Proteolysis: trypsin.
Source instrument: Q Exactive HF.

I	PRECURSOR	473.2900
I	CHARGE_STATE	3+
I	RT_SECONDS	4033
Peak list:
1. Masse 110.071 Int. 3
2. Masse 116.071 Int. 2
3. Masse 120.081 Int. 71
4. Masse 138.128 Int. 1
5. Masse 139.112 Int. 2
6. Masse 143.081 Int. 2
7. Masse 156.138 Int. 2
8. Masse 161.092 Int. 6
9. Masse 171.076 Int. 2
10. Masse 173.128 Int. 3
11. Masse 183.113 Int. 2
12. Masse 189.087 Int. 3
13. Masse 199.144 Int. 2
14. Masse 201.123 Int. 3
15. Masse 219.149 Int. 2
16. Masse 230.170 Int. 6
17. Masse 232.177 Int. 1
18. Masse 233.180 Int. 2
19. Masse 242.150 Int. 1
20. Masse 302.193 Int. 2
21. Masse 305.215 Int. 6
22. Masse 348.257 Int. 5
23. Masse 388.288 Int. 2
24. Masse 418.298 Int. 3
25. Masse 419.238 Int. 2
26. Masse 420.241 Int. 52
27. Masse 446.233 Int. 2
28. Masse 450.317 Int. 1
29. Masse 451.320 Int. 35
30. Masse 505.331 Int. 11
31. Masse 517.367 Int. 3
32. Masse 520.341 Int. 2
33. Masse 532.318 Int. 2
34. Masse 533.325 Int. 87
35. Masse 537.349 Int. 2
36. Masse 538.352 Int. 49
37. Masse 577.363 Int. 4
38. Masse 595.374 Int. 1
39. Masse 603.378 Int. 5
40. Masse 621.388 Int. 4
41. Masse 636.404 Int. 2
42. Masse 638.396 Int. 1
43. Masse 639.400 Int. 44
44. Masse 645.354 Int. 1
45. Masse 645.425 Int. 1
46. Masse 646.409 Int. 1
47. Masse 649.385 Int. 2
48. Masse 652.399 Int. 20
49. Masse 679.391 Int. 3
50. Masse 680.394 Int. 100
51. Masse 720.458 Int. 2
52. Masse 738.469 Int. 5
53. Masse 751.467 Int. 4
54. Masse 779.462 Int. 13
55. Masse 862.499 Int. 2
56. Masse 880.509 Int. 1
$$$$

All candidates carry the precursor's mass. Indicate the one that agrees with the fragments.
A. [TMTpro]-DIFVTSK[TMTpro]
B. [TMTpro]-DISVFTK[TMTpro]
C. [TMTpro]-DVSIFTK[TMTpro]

Select A ([TMTpro]-DIFVTSK[TMTpro]). Match counts for b and y ions: 9 for A, 3 for B and 2 for C.

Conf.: confident, 99%
Assigned peaks:
m/z 680.394: b3
m/z 533.325: b2
m/z 120.081: imm. F
m/z 420.241: b1
m/z 538.352: y2
m/z 639.400: y3
m/z 451.320: y1
m/z 652.399: a3
m/z 779.462: b4
m/z 505.331: a2
m/z 305.215: cleaved tag
m/z 161.092: internal-TS-28
m/z 738.469: y4
m/z 751.467: a4
m/z 621.388: y3-18
m/z 201.123: internal-VT
m/z 189.087: internal-TS
m/z 173.128: internal-VT-28
m/z 720.458: y4-18
m/z 520.341: y2-18
m/z 171.076: internal-TS-18
m/z 183.113: internal-VT-18
m/z 862.499: b5-18
m/z 880.509: b5